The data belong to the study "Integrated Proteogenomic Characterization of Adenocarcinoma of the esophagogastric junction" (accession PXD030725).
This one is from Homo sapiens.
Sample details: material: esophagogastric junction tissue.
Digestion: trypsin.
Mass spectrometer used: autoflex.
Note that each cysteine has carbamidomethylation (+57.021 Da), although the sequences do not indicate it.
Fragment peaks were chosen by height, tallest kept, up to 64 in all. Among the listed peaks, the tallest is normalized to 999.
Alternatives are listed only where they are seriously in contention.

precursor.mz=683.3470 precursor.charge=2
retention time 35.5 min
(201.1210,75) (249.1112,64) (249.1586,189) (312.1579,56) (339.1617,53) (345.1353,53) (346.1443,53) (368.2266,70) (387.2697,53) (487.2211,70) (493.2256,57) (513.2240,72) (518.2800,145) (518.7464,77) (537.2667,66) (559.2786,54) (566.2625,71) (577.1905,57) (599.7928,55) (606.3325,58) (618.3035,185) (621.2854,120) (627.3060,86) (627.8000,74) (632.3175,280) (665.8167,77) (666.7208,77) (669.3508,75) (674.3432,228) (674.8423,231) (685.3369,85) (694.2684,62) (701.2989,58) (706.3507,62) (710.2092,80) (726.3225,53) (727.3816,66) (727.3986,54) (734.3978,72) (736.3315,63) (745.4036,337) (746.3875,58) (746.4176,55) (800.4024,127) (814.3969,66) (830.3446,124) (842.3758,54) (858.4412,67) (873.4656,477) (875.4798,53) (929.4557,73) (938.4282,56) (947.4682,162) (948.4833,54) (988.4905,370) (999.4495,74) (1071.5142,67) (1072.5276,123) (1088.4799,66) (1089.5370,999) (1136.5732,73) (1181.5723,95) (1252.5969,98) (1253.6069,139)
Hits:
1. IYTDQLNEEIK - confident
Modified residues: none; Elemental formula: C60H96N14O22; Monoisotopic mass: 1364.6824 Da; Precursor mass error: -2.1 ppm; Explained intensity: 52%; Bonds covered: 7 of 10; Measured neutral mass: 1364.679 Da
Interpreted peaks: 518.2800 = y4, 632.3175 = y5, 745.4036 = y6, 873.4656 = y7, 988.4905 = y8, 1089.5370 = y9, 1252.5969 = y10, 493.2256 = b4, 621.2854 = b5, 727.3986 = y6-H2O, 1071.5142 = y9-H2O, 1088.4799 = b9-H2O, 249.1586 = a2, 674.3432 = precursor-H2O 2+, 674.8423 = precursor-H2O 2+ M+1, 1253.6069 = y10 M+1